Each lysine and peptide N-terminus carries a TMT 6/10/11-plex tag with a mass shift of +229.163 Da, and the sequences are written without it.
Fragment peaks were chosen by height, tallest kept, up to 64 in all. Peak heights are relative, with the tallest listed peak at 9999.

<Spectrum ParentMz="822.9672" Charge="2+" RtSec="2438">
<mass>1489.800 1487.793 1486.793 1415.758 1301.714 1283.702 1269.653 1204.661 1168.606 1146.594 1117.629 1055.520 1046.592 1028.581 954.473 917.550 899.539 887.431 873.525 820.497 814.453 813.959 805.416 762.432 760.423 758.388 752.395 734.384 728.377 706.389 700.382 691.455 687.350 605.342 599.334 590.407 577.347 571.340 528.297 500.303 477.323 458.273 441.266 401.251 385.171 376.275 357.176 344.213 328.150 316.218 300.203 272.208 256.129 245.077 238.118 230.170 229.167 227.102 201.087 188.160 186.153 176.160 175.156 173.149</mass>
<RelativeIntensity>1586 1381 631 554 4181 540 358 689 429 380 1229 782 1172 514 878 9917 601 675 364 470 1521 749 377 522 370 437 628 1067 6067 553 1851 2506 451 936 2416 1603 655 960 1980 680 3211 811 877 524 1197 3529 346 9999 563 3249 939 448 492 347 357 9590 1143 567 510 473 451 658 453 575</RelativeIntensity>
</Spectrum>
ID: NPSAEPETLTK (very strong)
Elemental formula: C66[13C]8H123N15[15N]2O24 | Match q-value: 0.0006 | Order taken from the database: none
Assignments:
201.087,internal-AE
227.102,internal-EP
230.170,whole tag
238.118,internal-PSA-H2O
256.129,internal-PSA
316.218,a1
328.150,internal-PET
344.213,b1
376.275,y1
385.171,internal-PSAE
441.266,b2
477.323,y2
500.303,a3
528.297,b3
571.340,a4
590.407,y3
599.334,b4
691.455,y4
700.382,a5
728.377,b5
813.959,parent-H2O++
814.453,parent-NH3++
820.497,y5
899.539,y6-H2O
917.550,y6
954.473,b7
1028.581,y7-H2O
1046.592,y7
1055.520,b8
1117.629,y8
1168.606,b9
1204.661,y9
1269.653,b10
1283.702,y10-H2O
1301.714,y10

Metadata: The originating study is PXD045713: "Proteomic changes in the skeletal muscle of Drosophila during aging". The sample analysed here came from Drosophila melanogaster. Conditions of this sample: run type: fraction series; strain: w1118; material: thorax (skeletal muscle), male; mixed conditions: age 1 week and 8 weeks; fraction: 7. The protease here was trypsin. Acquisition details: instrument Orbitrap Fusion, fragmentation HCD.